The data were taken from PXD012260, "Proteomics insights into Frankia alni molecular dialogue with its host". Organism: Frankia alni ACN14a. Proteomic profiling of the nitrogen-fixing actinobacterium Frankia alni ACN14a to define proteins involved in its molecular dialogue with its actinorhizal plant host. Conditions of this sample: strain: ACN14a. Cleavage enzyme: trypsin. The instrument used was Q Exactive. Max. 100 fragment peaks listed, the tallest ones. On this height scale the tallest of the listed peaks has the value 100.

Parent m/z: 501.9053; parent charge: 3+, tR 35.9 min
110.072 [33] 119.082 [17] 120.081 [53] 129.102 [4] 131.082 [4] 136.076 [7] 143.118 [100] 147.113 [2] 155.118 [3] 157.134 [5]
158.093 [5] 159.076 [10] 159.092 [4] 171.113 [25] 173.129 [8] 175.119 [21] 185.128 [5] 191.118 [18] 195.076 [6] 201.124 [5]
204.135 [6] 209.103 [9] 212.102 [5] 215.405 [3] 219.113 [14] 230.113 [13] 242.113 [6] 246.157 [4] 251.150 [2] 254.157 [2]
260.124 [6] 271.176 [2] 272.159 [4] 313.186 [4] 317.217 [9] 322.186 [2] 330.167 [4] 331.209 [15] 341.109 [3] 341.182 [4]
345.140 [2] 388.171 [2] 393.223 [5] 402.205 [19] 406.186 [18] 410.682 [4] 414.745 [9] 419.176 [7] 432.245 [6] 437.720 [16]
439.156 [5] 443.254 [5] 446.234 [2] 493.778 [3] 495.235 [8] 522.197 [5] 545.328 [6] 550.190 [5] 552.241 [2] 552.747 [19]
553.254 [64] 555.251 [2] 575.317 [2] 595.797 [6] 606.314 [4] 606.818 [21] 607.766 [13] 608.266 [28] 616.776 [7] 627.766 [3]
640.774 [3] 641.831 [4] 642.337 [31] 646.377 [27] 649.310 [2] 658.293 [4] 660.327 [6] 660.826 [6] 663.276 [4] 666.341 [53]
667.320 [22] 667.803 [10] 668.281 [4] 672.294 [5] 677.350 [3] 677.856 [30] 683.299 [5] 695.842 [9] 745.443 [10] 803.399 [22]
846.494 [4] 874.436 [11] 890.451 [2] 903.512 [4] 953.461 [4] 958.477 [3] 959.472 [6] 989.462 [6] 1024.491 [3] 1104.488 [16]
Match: GLTQDDAHLFC(cam)AR
Conf.: 99%
Mods: carbamidomethylation on C11
Monoisotopic mass: 1502.6936 Da
Precursor error: +0.3 ppm
Source protein: Threonine--tRNA ligase (thrS, Q0RFD7)
Protein positions: 431-443
Neutral mass: 1502.694 Da
Ion assignments: 110.072 H immonium; 120.081 F immonium; 143.118 a2; 158.093 y1-17; 171.113 b2; 175.119 y1; 209.103 int AH; 212.102 int TQ-18; 230.113 int TQ; 246.157 y2; 251.150 int HL; 272.159 b3; 322.186 int AHL; 345.140 int TQD; 402.205 y6^2; 406.186 y3; 410.682 b8-18^2; 437.720 y7^2; 439.156 int DDAH; 495.235 y8^2; 552.747 y9^2; 553.254 y4; 607.766 y10-18^2; 608.266 y10-17^2; 616.776 y10^2; 649.310 y5-17; 658.293 y11-18^2; 666.341 y5; 683.299 b7-18; 803.399 y6; 874.436 y7; 989.462 y8; 1104.488 y9
Probably mixed in: TGTVTLDIGK, charge 2, m/z 502.78; its peaks: 147.113 y1; 159.076 b2; 204.135 y2; 260.124 b3; 317.217 y3; 432.245 y4; 545.328 y5; 646.377 y6; 745.443 y7; 846.494 y8; 903.512 y9